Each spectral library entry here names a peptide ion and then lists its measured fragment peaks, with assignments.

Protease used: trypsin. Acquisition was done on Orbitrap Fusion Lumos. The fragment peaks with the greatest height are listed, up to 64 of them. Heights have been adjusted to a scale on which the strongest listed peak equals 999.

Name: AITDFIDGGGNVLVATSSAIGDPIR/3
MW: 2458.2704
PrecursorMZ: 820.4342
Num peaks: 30
157.134 132 a2
171.112 181 int(VA)
175.119 359 y1
180.447 110
185.128 270 b2
187.107 219
197.127 163
201.124 158
215.103 303
227.177 238
233.166 138
256.168 164
385.257 999 y3
557.310 245 y5
741.427 184 y7
798.447 685
802.399 192
828.451 376 y8
915.480 400 y9
961.481 196
1016.537 377 y10
1061.509 152
1069.564 172 y11-18
1087.575 507 y11
1088.552 181
1101.531 425
1146.620 162
1160.563 448 b12
1165.530 198
1186.636 222 y12
Estimated probability: 99%

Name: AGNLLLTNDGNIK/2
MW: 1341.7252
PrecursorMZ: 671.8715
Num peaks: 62
120.081 437
129.066 94 b2
129.102 389 y1-18
130.086 92 y1-17
133.061 90
136.076 327
147.113 276 y1
150.055 161
155.083 70
172.071 78
173.129 117
175.119 223
178.304 199
185.165 113
197.128 119
199.181 272
200.140 156
201.124 90
212.104 80
215.140 207
227.176 132
228.133 103
243.109 743 b3
243.135 145
244.166 187
249.124 178
263.109 114
263.140 248
268.131 86
272.173 119
277.117 112
285.156 158 int(GNL)
296.197 103
311.172 229
328.199 310 a4
356.193 266 b4
372.199 87
424.256 361
430.234 83
431.264 231 y4
441.284 139 a5
452.252 189 b5-17
469.279 122 b5
546.289 127 y5
549.264 76
598.247 146
615.281 103
639.341 136
642.420 102
660.330 134 y6
666.372 90 b7-17
761.377 765 y7
788.392 88
874.463 999 y8
901.392 86
940.463 133
964.743 83
986.521 115
987.544 624 y9
1029.464 90
1039.495 133
1100.617 120 y10
Estimated probability: 99%

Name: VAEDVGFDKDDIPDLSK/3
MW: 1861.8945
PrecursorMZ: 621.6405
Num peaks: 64
171.113 590 b2
175.119 159
177.103 107
178.285 216
187.109 127
199.181 137
201.124 118 int(LS)
213.087 195 int(PD)
227.176 221
228.136 123
229.118 219 int(DI)
234.145 376 y2
245.077 145 int(ED)
249.124 196
258.108 186
300.157 293 b3
316.114 227 int(AED)
347.229 289 y3
371.194 454
374.244 102
377.179 97
395.193 140
415.182 121 b4
416.263 99
446.277 124
462.255 104 y4
474.277 114
483.268 188
484.265 286
490.249 166
541.296 95 y5-18
547.267 395
559.310 999 y5
582.336 163
646.336 349
672.392 231 y6
675.333 366 y12(2+)
695.420 430
724.868 338 y13(2+)
759.418 604
773.382 103 y14-18(2+)
782.383 266 y14(2+)
787.419 133 y7
791.359 236
808.519 104
837.899 203 y15-18(2+)
846.902 496 y15(2+)
872.502 240
873.409 107 y16-18(2+)
882.419 688 y16(2+)
902.448 238 y8
943.541 99
1003.428 155
1021.423 157
1030.546 100 y9
1092.449 172
1116.514 116
1134.489 133
1145.563 250 y10
1191.509 96 b11
1205.531 216
1292.638 105 y11
1349.660 269 y12
1417.602 113
Estimated probability: 99%

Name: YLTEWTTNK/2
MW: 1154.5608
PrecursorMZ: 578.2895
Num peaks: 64
120.081 86
129.102 405 y1-18
130.086 41 y1-17
131.118 44
136.076 999 Imm-Y
141.102 135
147.113 125 y1
159.092 76 Imm-W
169.097 64
169.134 319
175.119 59
186.125 49
189.123 53
197.129 424
201.124 48
203.103 61 int(TT)
226.120 59
231.098 102 int(TE)
242.150 76
242.188 39
244.131 47 y2-17
249.160 884 a2
261.157 97 y2
277.156 219 b2
286.142 40
286.177 448
288.202 57
344.187 59
357.178 46
362.204 143 y3
417.179 41 int(TEW)
463.252 163 y4
491.759 140
514.298 112
518.230 40 int(TEWT)
542.264 71
601.259 44
631.325 41 y5-18
649.332 276 y5
652.343 109
657.318 82
667.376 119
670.388 78
685.382 58
686.375 50
770.404 122
778.372 143 y6
785.414 92
824.458 49
837.429 92
841.475 43
851.457 48
852.443 42
861.407 73 y7-18
869.474 222
879.422 784 y7
885.454 51
889.416 83
913.430 133
914.452 274
986.464 213
987.455 49
992.507 131 y8
1025.480 42
Estimated probability: 99%

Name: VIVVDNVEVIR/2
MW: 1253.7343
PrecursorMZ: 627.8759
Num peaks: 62
119.689 30
120.074 34
120.081 345
129.102 210
130.065 45
130.086 38
136.076 246
147.113 117
158.093 48 y1-17
159.092 60
169.133 80
171.113 45
171.149 163 int(VV-28)
173.129 109
175.072 38
175.119 253 y1
185.165 703 a2
187.106 65
187.145 47
189.088 47
197.128 76
199.145 45 int(VV)
199.180 53
201.029 40
201.123 133
213.160 683 b2
226.119 48
230.075 52
233.165 66
242.150 48
249.125 57
261.160 49
263.103 68
284.159 52
288.205 114 y2
312.229 171 b3
324.847 50
329.148 50 int(VDN)
350.134 67
493.770 54
516.316 132 y4
532.249 50
562.301 67
641.350 95
647.333 57
691.343 111
729.424 301 y6
764.401 50
772.415 56
790.410 57
809.421 57
827.412 49
844.453 655 y7
905.431 77
923.458 60
943.521 813 y8
993.565 57
1042.589 999 y9
1053.512 59
1094.416 51
1140.547 69
1155.674 51 y10
Estimated probability: 99%